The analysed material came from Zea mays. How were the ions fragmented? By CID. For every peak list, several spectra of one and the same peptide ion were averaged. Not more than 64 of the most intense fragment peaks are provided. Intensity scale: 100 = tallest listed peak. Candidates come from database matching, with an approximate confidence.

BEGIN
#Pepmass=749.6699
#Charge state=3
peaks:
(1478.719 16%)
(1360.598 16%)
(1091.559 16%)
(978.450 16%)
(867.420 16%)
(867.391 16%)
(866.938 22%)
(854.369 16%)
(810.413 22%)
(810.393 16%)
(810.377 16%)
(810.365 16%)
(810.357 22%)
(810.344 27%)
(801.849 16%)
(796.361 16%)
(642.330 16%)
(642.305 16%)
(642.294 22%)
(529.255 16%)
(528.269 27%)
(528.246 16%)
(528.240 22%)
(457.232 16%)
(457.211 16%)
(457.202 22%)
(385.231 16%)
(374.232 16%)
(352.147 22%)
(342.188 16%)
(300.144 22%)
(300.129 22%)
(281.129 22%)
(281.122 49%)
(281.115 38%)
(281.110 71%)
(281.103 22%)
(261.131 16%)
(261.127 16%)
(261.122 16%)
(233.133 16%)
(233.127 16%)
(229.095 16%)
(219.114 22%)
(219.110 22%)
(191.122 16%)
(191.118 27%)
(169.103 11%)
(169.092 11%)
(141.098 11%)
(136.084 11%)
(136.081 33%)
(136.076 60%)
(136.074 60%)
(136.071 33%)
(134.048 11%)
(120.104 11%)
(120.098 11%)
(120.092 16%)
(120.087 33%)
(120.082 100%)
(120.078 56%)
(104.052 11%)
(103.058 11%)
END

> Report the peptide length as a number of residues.
Length: 19 residues.

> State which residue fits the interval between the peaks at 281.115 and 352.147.
The spacing comes out at 71.032. That corresponds to alanine (A), residue mass 71.037.

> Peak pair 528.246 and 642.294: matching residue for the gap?
Observed 114.048, residue mass 114.043, matched to asparagine (N).

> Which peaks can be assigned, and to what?
134.05 = y1 +D, 281.12 = y2 +F, 352.15 = y3 +A, 169.10 = b2 +AP, 300.14 = b3 +M, 528.25 = b5 +ID, 642.29 = b6 +N, 854.37 = b8 +PD, 810.36 = b14^2+, 801.85 = b14-NH3^2+, 141.10 = a2, 342.19 = int PMI, 457.21 = int PMID, 104.05 = imm. M, 120.08 = imm. F, 136.08 = imm. Y

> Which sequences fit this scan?
APMIDNPDFKDDPYIYAFD
Match confidence: confident